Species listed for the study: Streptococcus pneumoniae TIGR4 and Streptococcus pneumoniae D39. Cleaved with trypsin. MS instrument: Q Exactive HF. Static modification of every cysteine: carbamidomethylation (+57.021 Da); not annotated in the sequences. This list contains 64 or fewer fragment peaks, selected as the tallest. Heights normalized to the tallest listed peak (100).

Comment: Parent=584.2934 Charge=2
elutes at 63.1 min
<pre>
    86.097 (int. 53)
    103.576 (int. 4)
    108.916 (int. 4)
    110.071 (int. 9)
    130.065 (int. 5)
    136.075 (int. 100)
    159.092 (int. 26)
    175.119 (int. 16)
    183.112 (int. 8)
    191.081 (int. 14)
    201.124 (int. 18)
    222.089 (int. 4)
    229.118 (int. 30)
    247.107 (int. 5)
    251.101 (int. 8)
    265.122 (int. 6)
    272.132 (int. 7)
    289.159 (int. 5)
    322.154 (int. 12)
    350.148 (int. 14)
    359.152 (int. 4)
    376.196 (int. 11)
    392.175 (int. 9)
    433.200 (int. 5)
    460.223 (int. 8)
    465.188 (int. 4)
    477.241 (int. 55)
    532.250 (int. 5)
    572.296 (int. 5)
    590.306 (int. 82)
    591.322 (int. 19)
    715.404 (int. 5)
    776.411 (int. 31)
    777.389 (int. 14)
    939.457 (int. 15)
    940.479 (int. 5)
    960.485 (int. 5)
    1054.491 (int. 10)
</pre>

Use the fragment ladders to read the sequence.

The precursor at m/z 584.2934 with charge 2+ has a neutral mass of 1166.572 Da.

y series from the C-terminal end, starting value H2O + H+ (19.018):
y1 175.119: +156.101 = R
y2 289.159: +114.040 = N
y3 376.196: +87.037 = S
y4 477.241: +101.045 = T
y6 776.411: +299.170 = a gap, perhaps L/I + W
y7 939.457: +163.046 = Y
y8 1054.491: +115.034 = D
Between the last y ion and the whole peptide (MH+): 113.09 = L/I

b ladder, read from the N-terminal end, beginning with a proton (1.007):
b2 229.118: +228.111 = a gap, perhaps D + L/I, or E + V, or M + P
b3 392.175: +163.057 = Y

These steps get as far as LDY[gap 299.170]TSNR, leaving the gaps open. Any L could be I.

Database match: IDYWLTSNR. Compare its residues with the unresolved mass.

299.170 Da is WL, whose residues add up to 299.163.
Whole peptide: calculated 1166.572 Da, measured 1166.572.

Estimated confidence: 99%
Annotated peaks: immonium Y at 136.075; y4 at 477.241; immonium L/I at 86.097; y6 at 776.411; b2 at 229.118; immonium W at 159.092; a2 at 201.124; y1 at 175.119; y7 at 939.457; internal-YW at 350.148; internal-YW-CO at 322.154; y3 at 376.196; y8 at 1054.491; b3 at 392.175; y4-NH3 at 460.223; y2-NH3 at 272.132; y2 at 289.159